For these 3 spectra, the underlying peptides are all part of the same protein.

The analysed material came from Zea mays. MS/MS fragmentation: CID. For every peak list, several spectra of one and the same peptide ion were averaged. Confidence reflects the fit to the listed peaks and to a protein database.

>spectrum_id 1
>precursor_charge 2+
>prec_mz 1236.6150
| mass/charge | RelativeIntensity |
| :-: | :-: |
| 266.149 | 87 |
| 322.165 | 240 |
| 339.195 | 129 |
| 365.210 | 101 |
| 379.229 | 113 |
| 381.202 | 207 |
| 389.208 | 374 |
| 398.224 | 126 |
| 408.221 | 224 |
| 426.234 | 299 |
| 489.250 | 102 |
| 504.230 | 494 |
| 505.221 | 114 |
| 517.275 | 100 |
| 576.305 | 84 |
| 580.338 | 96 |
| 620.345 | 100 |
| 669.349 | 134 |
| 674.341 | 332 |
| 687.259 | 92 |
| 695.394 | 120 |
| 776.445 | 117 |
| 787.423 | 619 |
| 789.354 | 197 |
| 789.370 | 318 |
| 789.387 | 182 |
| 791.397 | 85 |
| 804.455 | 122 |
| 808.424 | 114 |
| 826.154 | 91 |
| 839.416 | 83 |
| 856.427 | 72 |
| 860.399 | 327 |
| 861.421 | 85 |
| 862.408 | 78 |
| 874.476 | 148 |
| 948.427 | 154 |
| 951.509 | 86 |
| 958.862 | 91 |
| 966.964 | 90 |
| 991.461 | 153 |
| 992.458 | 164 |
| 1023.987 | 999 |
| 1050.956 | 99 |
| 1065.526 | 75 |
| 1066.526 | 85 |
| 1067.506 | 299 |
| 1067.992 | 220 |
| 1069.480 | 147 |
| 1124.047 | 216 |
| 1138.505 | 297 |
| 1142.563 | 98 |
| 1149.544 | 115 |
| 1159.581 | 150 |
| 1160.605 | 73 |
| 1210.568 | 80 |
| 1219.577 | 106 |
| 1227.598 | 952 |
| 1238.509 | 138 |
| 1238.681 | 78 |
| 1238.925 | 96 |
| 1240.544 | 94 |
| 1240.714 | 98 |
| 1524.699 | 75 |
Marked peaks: 389.208 = y3 +DVR | 504.230 = y4 +D | 789.387 = y6 +WV | 860.399 = y7 +A | 991.461 = y8 +M | 1138.505 = y9 +F | 1524.699 = y13 | 791.397 = y14^2 +G | 1023.987 = y19^2 | 1067.506 = y20^2 +S | 1124.047 = y21^2 +L | 339.195 = b3 +QPL | 426.234 = b4 +S | 620.345 = b6 +PP | 804.455 = b8 +AL | 966.964 = y18-17^2 | 322.165 = b3-17 | 408.221 = b4-18 | 674.341 = b7-17 | 787.423 = b8-17 | 874.476 = b9-17 | 1159.581 = b12-17 | 1227.598 = precursor-18^2 | 266.149 = internal PPA | 379.229 = internal PPAL | 992.458 = y8 isotope | 1067.992 = y20^2 isotope
Peptide call: QPLSPPALSGDLGTFMAWVDDVR
Estimated confidence: 0.99

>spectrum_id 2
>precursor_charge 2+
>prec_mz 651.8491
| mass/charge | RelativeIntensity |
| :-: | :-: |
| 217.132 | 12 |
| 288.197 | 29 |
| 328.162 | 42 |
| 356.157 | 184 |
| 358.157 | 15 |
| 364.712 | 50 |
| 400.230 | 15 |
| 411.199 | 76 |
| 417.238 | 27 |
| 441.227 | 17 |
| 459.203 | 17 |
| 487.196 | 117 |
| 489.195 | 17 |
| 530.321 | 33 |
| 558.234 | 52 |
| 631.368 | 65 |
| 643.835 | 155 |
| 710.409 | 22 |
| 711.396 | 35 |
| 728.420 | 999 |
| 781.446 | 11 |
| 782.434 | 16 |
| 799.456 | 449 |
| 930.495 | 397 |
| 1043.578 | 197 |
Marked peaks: 288.197 = y2 +LR | 417.238 = y3 +E | 530.321 = y4 +L | 631.368 = y5 +T | 728.420 = y6 +P | 364.712 = y6^2 | 799.456 = y7 +A | 400.230 = y7^2 | 930.495 = y8 +M | 1043.578 = y9 +I | 710.409 = y6-18 | 711.396 = y6-17 | 781.446 = y7-18 | 782.434 = y7-17 | 356.157 = b3-17 | 487.196 = b4-17 | 558.234 = b5-17 | 441.227 = internal PTLE
Peptide call: QMIMAPTLELR
Estimated confidence: 0.99

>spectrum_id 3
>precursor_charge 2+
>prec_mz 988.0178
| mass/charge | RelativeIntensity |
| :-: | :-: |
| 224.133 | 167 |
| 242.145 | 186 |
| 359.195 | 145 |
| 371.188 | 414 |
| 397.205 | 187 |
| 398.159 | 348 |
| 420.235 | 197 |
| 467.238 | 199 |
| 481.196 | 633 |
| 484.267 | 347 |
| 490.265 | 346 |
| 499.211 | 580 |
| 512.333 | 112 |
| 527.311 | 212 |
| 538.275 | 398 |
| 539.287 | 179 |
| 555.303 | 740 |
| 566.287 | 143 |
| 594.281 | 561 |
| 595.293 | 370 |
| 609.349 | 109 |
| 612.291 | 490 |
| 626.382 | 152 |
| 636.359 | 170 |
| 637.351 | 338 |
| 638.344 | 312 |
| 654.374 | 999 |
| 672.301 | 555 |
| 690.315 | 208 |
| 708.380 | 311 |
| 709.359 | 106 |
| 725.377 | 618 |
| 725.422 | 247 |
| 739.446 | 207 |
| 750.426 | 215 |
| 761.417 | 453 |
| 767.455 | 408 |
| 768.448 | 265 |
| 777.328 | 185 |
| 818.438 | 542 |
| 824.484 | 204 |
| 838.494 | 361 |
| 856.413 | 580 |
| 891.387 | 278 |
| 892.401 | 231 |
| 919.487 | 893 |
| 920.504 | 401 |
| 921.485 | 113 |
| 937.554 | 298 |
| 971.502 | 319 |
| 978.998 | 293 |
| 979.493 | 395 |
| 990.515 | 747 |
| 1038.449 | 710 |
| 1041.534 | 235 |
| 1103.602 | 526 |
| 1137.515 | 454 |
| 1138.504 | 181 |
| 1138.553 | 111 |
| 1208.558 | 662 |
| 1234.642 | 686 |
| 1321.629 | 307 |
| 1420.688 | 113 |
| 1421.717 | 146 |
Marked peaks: 359.195 = y3 +SPR | 690.315 = y5 +W(+15.99)E | 777.328 = y6 +S | 891.387 = y7 +N | 1038.449 = y8 +F | 1137.515 = y9 +V | 1208.558 = y10 +A | 1321.629 = y11 +L | 1420.688 = y12 +V | 242.145 = b2 +QL | 371.188 = b3 +E | 484.267 = b4 +L | 555.303 = b5 +A | 654.374 = b6 +V | 767.455 = b7 +L | 838.494 = b8 +A | 937.554 = b9 +V | 672.301 = y5-18 | 224.133 = b2-18 | 467.238 = b4-17 | 538.275 = b5-17 | 636.359 = b6-18 | 637.351 = b6-17 | 750.426 = b7-17 | 527.311 = a5 | 626.382 = a6 | 978.998 = precursor-18^2 | 979.493 = precursor-17^2 | 539.287 = b5-17 isotope | 768.448 = b7 isotope | 892.401 = y7 isotope | 1138.504 = y9 isotope
Peptide call: QLELAVLAVFNSW(+15.99)ESPR
Estimated confidence: 0.99

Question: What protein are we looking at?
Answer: Pyruvate, phosphate dikinase 1, chloroplastic (PPDK1, P11155).

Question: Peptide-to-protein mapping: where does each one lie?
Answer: QLELAVLAVFNSWESPR (277-293), QPLSPPALSGDLGTFMAWVDDVR (584-606), QMIMAPTLELR (652-662).

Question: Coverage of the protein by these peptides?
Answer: 51 of 947 residues, which is 5%.